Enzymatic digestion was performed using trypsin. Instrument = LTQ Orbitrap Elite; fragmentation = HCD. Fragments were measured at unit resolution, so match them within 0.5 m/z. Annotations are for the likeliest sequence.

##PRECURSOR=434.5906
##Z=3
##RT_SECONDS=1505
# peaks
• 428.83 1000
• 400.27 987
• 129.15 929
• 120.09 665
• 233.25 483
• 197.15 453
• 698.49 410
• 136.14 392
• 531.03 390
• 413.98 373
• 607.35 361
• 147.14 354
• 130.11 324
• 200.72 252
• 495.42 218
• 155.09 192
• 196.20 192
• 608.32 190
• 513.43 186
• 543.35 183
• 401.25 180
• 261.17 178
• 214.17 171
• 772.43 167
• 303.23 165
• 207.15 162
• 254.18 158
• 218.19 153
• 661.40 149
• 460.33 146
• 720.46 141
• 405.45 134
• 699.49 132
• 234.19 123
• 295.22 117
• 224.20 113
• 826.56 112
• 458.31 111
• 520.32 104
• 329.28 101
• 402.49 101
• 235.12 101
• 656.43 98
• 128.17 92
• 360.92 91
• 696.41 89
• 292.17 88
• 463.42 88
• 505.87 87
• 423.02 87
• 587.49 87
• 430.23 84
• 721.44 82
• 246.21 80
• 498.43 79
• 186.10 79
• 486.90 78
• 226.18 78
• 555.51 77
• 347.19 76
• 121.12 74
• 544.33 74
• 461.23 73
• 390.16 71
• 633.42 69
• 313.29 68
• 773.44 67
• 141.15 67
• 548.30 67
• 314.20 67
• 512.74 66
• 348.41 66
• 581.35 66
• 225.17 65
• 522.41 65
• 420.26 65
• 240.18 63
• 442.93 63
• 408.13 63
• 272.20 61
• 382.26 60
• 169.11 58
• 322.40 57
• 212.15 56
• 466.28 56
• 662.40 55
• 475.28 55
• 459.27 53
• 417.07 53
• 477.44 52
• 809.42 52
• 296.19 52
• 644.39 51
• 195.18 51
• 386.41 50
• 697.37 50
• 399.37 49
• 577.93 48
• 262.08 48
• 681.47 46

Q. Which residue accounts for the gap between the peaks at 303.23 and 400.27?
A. Measured gap 97.04 versus residue mass 97.05: a match to proline (P).

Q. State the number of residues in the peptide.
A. Length: 12 residues.

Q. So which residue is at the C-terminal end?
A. K = lysine.

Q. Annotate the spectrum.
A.
y1 +K: 147.14
y2 +V: 246.21
y3 +G: 303.23
y4 +P: 400.27
y4²⁺: 200.72
y5 +I: 513.43
y7 +GQ: 698.49
y8 +K: 826.56
y8²⁺: 413.98
y10²⁺ +AY: 531.03
y11²⁺ +L: 587.49
b3 +QLA: 313.29
b6 +YKG: 661.40
y1-H2O: 129.15
y4-H2O: 382.26
b2-H2O: 224.20
b3-H2O: 295.22
b4-H2O: 458.31
a2: 214.17
y9²⁺ or y5-H2O: 495.42
precursor-H2O³⁺: 428.83
imm(Y): 136.14
y4 isotope: 401.25
b6 isotope: 662.40
y7 isotope: 699.49

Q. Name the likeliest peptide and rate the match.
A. QLAYKGQIPGVK
Est. probability: 0.99

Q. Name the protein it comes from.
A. Small ribosomal subunit protein uS14 (rpsZ, B8I7Z2, Ruminiclostridium cellulolyticum), residues 46 to 57.